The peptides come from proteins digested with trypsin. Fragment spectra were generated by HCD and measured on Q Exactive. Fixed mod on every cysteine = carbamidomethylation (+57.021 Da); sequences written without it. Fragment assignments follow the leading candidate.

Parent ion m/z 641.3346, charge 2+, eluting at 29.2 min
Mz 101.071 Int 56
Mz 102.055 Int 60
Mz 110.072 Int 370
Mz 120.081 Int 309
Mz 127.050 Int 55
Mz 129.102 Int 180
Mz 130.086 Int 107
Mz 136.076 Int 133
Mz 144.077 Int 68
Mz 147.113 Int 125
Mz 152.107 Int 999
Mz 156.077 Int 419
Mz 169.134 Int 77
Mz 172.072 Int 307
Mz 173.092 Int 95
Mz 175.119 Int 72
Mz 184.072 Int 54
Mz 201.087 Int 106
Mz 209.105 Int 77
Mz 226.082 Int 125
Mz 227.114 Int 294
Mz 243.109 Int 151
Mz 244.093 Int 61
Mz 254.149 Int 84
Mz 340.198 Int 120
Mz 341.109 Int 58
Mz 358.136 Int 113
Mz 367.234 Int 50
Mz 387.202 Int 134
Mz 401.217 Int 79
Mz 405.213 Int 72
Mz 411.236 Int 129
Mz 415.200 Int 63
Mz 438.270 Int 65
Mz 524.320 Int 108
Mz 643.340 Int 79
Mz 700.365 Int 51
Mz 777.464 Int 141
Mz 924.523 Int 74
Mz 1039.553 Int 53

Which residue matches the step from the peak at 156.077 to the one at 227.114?
The interval measures 71.037 and matches alanine (A), residue mass 71.037.

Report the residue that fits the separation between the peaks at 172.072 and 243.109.
gap=71.037; residue=alanine (A); residue mass=71.037

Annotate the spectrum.
m/z 156.077: y1 +H
m/z 227.114: y2 +A
m/z 340.198: y3 +I
m/z 411.236: y4 +A
m/z 524.320: y5 +L
m/z 777.464: y7 +GK[Crotonyl]
m/z 924.523: y8 +F
m/z 1039.553: y9 +D
m/z 172.072: b2 +NG
m/z 243.109: b3 +A
m/z 358.136: b4 +D
m/z 209.105: y2-H2O
m/z 226.082: b3-NH3
m/z 341.109: b4-NH3
m/z 144.077: a2
m/z 244.093: internal GAD
m/z 254.149: internal GK[Crotonyl]
m/z 367.234: internal GK[Crotonyl]L
m/z 401.217: internal FGK[Crotonyl]
m/z 438.270: internal GK[Crotonyl]LA
m/z 110.072: Imm-H
m/z 120.081: Imm-F

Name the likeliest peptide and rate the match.
NGADFGK[Crotonyl]LAIAH [0.90]

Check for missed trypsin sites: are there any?
There are none.

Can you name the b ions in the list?
b2, b3 and b4.